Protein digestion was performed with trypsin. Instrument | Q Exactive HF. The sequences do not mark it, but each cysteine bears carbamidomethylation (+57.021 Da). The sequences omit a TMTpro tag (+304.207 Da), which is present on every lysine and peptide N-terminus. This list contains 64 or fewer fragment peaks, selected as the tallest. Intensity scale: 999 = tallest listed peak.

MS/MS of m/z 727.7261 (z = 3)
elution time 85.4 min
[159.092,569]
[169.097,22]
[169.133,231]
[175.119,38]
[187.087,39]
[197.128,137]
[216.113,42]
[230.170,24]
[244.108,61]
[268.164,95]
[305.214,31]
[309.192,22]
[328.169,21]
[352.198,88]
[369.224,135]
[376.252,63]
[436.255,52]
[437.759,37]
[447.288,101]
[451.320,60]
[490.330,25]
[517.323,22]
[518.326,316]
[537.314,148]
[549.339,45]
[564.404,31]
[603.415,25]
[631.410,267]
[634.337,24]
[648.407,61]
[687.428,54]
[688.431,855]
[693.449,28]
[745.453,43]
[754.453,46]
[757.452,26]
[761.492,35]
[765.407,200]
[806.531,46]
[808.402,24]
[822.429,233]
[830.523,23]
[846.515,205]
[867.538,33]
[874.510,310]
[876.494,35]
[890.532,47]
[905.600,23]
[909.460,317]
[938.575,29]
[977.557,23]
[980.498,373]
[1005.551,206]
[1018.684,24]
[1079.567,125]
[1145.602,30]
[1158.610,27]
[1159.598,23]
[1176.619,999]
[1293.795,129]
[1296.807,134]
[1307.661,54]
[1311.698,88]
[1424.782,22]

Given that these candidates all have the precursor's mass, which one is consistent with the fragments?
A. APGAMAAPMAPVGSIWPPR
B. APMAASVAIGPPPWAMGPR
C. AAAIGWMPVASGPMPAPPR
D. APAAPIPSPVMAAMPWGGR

Answer: C

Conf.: 99%
Fragment ions:
immonium W	159.092
int PA	169.097
int PV-28	169.133
y1	175.119
int PV	197.128
int GW-28	216.113
int GW	244.108
int PVA	268.164
intact tag	305.214
int MPV	328.169
y3-17	352.198
y3	369.224
b1	376.252
b2	447.288
a3	490.330
b3	518.326
y5	537.314
a4	603.415
b4	631.410
b5	688.431
y7	765.407
y8	822.429
a6	846.515
b6	874.510
y9	909.460
a7	977.557
y10	980.498
b7	1005.551
y11	1079.567
y12-18	1158.610
y12-17	1159.598
y12	1176.619
y13	1307.661